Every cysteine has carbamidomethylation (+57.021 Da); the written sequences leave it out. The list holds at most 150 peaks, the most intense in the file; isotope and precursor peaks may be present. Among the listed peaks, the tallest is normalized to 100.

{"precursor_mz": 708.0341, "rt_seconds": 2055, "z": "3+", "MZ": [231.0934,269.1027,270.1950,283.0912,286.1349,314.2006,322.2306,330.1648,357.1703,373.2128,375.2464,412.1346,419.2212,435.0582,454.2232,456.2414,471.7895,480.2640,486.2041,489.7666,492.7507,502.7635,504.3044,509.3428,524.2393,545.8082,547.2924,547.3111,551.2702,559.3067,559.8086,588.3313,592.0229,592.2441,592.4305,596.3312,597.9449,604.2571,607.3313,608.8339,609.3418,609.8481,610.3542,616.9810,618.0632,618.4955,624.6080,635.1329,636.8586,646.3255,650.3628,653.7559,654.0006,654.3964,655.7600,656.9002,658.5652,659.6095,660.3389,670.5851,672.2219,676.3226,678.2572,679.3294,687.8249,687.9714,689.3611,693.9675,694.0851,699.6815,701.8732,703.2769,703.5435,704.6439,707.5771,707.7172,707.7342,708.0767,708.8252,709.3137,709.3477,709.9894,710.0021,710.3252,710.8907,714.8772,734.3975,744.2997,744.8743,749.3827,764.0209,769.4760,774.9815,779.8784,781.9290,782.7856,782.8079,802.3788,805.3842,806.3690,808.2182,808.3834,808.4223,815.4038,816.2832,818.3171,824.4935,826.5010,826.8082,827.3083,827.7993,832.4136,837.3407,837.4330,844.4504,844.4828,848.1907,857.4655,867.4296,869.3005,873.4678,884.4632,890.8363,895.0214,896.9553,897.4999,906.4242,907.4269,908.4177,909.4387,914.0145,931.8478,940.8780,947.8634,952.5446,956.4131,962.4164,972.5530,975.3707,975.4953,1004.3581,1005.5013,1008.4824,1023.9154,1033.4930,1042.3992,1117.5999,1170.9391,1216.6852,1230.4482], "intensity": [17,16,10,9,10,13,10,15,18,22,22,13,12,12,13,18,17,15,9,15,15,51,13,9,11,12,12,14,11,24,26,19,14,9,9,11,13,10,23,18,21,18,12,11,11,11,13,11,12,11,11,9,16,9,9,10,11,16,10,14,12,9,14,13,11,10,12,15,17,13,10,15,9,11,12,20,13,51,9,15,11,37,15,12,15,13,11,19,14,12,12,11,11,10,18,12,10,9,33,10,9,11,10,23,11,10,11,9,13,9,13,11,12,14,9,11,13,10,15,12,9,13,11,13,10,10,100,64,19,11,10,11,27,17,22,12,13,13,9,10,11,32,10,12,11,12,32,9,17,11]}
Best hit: MLKPHGTAPALVTEEMLQR (favoured)
Observed mass: 2121.080 Da
Peak assignments: 330.1648 y5-NH3^2+ | 502.7635 b10^2+ | 547.3111 y4 | 551.2702 y9-NH3^2+ | 559.3067 b11^2+ | 559.8086 b11^2+ 13C | 607.3313 b5 | 608.8339 b12^2+ | 650.3628 b13-H2O^2+ | 714.8772 b14-H2O^2+ | 749.3827 y14-H2O^2+ | 779.8784 b15-NH3^2+ | 805.3842 y6 | 906.4242 y7 | 907.4269 y7 13C | 1005.5013 y8 | 1117.5999 b11 | 1216.6852 b12

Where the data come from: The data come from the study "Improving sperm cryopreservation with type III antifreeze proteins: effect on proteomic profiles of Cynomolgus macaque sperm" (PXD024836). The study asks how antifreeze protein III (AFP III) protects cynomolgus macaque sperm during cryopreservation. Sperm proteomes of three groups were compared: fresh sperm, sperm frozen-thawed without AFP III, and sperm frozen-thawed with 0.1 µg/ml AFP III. Experimental condition: organism: Macaca fascicularis; material: sperm. Proteolytic enzyme: trypsin. Instrument used: timsTOF Pro.